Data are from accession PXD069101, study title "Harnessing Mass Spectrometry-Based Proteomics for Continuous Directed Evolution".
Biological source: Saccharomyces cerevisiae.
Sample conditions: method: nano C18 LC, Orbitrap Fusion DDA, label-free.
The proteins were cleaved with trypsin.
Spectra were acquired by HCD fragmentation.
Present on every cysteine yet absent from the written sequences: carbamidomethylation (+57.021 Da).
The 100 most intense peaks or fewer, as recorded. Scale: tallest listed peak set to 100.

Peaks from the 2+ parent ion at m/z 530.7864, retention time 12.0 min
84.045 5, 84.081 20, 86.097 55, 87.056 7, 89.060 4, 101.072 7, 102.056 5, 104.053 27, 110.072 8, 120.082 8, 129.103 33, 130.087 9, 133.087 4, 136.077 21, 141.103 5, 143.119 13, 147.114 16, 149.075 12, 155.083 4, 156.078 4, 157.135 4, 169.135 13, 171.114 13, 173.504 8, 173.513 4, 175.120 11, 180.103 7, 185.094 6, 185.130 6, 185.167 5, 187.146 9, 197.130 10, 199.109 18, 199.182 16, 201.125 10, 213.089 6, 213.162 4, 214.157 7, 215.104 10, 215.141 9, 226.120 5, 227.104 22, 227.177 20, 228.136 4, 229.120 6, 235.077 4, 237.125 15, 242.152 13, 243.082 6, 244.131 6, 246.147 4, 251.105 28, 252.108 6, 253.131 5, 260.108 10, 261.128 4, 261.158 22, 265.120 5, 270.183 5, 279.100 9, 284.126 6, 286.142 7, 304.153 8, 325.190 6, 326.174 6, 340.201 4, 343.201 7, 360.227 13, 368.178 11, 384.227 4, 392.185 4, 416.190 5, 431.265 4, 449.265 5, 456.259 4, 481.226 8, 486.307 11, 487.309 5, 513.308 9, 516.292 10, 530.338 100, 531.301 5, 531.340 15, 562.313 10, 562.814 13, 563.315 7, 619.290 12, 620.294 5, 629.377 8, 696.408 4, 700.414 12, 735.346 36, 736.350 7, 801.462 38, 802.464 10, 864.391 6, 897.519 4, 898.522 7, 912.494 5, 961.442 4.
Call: MQTAINNLR
Confidence in the match: 99%
Mods: none | Theoretical neutral mass: 1059.5495 Da | Precursor mass error: +8.2 ppm | Matched intensity: 20% | Protein: Aminodeoxychorismate lyase (ABZ2, Q03266) | Location: 265-273 | Residues whose order the peaks leave open: M1-Q2, N6-L8
Identified fragments: y1 +R 175.120 | y4 +NNL 516.292 | y5 +I 629.377 | y6 +A 700.414 | y7 +T 801.462 | b2 +MQ 260.108 | y8-NH3 912.494 | y8-H2O^2 456.259 | b2-NH3 243.082 | imm(Q-NH3) 84.045 | imm(L/I) 86.097 | imm(N) 87.056 | imm(Q) 101.072 | imm(M) 104.053 | y7 iso1 802.464